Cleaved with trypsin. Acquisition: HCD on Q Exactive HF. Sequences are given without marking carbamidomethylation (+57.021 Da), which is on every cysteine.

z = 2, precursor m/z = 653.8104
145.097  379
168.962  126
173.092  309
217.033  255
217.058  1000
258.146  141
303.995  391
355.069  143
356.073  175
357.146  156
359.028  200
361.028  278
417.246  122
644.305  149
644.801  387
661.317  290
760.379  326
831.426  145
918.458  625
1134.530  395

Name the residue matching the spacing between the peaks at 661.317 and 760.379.
The separation is 99.062, consistent with valine (V) at residue mass 99.068.

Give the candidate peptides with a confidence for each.
TASESAVDEAAQK - near certain

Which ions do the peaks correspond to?
918.458 = y9; 1134.530 = y11; 644.801 = prec-H2O++; 145.097 = a2; 760.379 = y7; 173.092 = b2; 661.317 = y6; 831.426 = y8; 258.146 = y2-NH3; 417.246 = y4

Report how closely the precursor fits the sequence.
m/z (calc) = 653.8097; error = +1.1 ppm.

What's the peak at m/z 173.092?
The m/z 173.092 peak is b2, meaning the first 2 residues (TA), charge 1+.

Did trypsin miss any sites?
Missed sites: 0.